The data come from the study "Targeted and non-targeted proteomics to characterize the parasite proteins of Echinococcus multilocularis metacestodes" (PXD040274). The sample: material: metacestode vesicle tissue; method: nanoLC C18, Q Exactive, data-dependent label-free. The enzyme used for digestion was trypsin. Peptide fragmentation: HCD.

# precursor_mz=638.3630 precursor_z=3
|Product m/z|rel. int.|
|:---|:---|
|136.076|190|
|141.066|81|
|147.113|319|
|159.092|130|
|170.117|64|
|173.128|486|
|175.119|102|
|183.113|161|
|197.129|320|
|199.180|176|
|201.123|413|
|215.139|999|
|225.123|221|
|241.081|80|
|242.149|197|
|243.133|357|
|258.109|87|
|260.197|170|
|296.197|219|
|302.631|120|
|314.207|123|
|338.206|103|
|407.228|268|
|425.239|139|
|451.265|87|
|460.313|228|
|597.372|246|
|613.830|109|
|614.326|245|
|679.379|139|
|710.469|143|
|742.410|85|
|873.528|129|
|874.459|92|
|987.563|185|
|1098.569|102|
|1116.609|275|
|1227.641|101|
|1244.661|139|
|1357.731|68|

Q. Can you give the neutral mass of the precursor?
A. Mass (neutral) 1912.067 Da, computed as (m/z − 1.00728) × 3.

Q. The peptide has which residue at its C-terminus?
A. K (lysine).

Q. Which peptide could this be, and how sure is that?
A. ELLSLLQENYLHSIIK (prob. 99%)

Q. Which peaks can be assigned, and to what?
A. imm Y at 136.076 | y1 at 147.113 | int. LS-CO at 173.128 | int. LS-H2O at 183.113 | int. LS at 201.123 | a2 at 215.139 | b2-H2O at 225.123 | int. LQ at 242.149 | b2 at 243.133 | int. QE at 258.109 | y2 at 260.197 | int. LLS-H2O at 296.197 | int. LLS at 314.207 | b3-H2O at 338.206 | b4-H2O at 425.239 | int. LHSI at 451.265 | y4 at 460.313 | y5 at 597.372 | y10-H2O++ at 613.830 | y10-NH3++ at 614.326 | y11++ at 679.379 | y7 at 873.528 | y8 at 987.563 | y9 at 1116.609 | y10-NH3 at 1227.641 | y10 at 1244.661 | y11 at 1357.731

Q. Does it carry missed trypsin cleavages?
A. Count: 0.